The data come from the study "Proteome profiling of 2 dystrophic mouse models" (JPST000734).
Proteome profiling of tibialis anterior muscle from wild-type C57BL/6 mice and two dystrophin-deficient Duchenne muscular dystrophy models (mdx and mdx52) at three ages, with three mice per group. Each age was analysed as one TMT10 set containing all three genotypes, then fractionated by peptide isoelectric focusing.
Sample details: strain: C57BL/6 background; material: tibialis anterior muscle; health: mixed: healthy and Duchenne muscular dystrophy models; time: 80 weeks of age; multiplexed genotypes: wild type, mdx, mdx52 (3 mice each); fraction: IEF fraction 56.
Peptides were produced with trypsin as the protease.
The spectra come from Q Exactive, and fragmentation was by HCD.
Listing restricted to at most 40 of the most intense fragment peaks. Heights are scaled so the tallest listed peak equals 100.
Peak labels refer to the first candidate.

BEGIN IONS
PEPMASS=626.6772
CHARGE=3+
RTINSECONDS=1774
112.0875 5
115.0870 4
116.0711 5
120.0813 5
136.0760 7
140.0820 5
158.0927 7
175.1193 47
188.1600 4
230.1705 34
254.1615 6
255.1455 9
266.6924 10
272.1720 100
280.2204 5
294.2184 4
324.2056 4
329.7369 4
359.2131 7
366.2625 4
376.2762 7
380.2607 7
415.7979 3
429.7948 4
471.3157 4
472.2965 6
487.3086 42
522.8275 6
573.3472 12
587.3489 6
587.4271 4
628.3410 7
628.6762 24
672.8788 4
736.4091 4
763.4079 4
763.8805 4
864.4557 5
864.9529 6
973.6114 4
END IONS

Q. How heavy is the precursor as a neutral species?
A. Using (m/z − 1.00728) × 3, the mass is 1877.010 Da.

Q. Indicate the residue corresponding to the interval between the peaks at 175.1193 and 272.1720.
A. The difference is 97.0527, which corresponds to proline (P), residue mass 97.0528.

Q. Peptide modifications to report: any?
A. Yes, specifically a TMT 6/10/11-plex tag on the N-terminus and a TMT 6/10/11-plex tag on K1.

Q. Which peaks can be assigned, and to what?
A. y1 (175.1193) | y2 (272.1720) | b1 (587.4271) | b1++ (294.2184) | b2++ (329.7369) | b3++ (380.2607) | b4++ (429.7948) | b5 (973.6114) | b5++ (487.3086) | b6++ (522.8275) | b7++ (587.3489) | b9++ (672.8788) | y1-NH3 (158.0927) | y2-H2O (254.1615) | y2-NH3 (255.1455) | imm. R-NH3 (112.0875) | imm. F (120.0813) | whole tag (230.1705)

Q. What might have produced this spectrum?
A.
1) (tmt)-K(tmt)ATVDAEGNFDPR	secure

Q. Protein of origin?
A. Ryanodine receptor 1 (Ryr1, E9PZQ0), residues 2727 to 2739.

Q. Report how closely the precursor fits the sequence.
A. Calculated m/z: 626.6756; error: +2.6 ppm.

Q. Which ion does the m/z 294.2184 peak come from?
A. m/z 294.2184 is identified as b1++, representing the first residue (K), charge 2+.

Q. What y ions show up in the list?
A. y1 and y2.